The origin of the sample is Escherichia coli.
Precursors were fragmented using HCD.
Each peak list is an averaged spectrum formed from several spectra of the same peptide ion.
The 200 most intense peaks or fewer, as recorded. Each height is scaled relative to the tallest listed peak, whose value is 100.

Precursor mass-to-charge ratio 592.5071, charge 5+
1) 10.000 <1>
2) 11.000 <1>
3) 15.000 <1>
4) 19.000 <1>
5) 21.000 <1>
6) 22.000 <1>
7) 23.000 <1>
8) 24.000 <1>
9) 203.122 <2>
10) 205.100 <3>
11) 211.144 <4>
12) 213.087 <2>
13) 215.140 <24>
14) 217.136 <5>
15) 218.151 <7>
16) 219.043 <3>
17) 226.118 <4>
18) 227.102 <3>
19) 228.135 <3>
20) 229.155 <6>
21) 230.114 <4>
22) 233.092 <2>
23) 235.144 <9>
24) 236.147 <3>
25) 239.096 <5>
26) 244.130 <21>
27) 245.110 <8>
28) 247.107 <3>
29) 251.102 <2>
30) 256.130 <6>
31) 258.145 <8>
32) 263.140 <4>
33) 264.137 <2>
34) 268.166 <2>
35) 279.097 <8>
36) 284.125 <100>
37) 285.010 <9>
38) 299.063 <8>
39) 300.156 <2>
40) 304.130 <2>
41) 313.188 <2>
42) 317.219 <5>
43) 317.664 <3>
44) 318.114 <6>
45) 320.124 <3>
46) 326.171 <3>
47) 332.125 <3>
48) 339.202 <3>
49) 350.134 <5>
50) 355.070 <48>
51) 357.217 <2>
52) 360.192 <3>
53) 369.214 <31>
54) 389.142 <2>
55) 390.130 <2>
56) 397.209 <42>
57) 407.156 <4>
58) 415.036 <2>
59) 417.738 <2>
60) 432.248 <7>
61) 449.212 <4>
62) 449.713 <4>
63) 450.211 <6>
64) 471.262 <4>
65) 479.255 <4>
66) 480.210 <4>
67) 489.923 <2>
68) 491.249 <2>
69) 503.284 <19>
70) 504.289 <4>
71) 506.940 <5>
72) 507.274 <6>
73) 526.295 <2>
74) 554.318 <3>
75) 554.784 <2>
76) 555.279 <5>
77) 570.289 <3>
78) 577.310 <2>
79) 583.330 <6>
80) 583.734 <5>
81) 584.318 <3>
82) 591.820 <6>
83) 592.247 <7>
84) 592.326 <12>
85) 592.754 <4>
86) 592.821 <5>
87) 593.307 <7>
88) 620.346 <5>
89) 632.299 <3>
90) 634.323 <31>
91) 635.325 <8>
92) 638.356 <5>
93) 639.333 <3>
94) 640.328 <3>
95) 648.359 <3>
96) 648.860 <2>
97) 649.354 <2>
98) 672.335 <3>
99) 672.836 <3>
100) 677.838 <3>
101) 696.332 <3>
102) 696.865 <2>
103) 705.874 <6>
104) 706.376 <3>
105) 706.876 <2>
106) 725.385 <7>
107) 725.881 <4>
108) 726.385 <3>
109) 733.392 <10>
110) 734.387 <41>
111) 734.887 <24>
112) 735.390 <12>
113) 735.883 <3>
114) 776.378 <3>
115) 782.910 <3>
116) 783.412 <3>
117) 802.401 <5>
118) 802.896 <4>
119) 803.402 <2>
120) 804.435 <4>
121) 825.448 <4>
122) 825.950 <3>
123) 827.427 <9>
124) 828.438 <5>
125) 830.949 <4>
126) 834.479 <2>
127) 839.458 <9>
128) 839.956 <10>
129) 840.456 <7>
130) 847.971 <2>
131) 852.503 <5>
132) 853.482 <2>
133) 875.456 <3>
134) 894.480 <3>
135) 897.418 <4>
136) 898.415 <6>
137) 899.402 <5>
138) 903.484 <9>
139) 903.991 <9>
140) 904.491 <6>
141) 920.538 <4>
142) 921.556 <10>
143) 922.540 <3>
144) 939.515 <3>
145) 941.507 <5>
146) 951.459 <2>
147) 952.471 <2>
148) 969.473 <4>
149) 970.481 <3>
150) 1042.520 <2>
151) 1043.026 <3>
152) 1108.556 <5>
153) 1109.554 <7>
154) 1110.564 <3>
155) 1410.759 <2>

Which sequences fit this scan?
LAQEKRPDLMIDGPLQYDAAVMADVAK [99%]

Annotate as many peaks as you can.
218.151 is y2, 317.219 is y3, 432.248 is y4, 503.284 is y5, 634.323 is y6, 317.664 is y6++, 733.392 is y7, 804.435 is y8, 875.456 is y9, 313.188 is b3, 526.295 is b9++, 648.359 is b11++, 1410.759 is b12, 705.874 is b12++, 734.387 is b13++, 489.923 is b13+++, 782.910 is b14++, 839.458 is b15++, 903.484 is b16++, 1042.520 is b18++, 632.299 is y12-H2O++, 1108.556 is y21-NH3++, 696.865 is b12-H2O++, 725.385 is b13-H2O++, 830.949 is b15-NH3++, 894.480 is b16-H2O++, 268.166 is internal-GPL, 318.114 is internal-MAD, 326.171 is internal-PDL, 339.202 is internal-PLQ, 350.134 is internal-YDA, 407.156 is internal-QYD, 570.289 is internal-PDLMI, 504.289 is y5 isotope, 635.325 is y6 isotope, 648.860 is b11++ isotope, 649.354 is b11++ 2nd isotope, 706.376 is b12++ isotope, 706.876 is b12++ 2nd isotope, 725.881 is b13-H2O++ isotope, 726.385 is b13-H2O++ 2nd isotope, 734.887 is b13++ isotope, 735.390 is b13++ 2nd isotope, 735.883 is b13++ 3rd isotope, 783.412 is b14++ isotope, 839.956 is b15++ isotope, 840.456 is b15++ 2nd isotope, 903.991 is b16++ isotope, 904.491 is b16++ 2nd isotope, 1043.026 is b18++ isotope

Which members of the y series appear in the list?
y2, y3, y4, y5, y6, y7, y8 and y9.

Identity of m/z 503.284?
The signal at m/z 503.284 is annotated y5: the last 5 residues (ADVAK), charge 1+.

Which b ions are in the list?
b3, b9, b11, b12, b13, b14, b15, b16 and b18.